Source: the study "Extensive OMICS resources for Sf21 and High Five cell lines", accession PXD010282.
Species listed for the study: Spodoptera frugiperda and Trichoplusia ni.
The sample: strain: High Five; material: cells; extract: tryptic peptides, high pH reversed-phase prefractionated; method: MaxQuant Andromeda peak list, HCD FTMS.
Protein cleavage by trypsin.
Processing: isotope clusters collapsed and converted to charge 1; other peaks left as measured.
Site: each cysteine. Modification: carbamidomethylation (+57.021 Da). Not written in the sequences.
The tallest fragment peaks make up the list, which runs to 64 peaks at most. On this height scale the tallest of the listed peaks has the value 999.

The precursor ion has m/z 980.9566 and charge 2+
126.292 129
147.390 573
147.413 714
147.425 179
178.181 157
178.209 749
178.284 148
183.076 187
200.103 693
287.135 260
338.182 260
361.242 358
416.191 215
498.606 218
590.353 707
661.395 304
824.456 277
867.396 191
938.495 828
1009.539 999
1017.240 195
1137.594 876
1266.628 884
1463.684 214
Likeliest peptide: AQSFNM(+15.99)EQANYATQTLK [0.99]
PTMs: oxidation on M6; Molecular formula: C83H129N23O30S; Precursor error: -0.5 ppm; Bonds covered: 10 of 16; Measured neutral mass: 1959.899 Da; Residues the ladder does not order: A1-Q2, F4-M6, T13-Q14, T15-K17
Peak identities: y3 361.242; y5 590.353; y6 661.395; y7 824.456; y8 938.495; y9 1009.539; y10 1137.594; y11 1266.628; b2 200.103; b3 287.135; b2-NH3 183.076; b4-H2O 416.191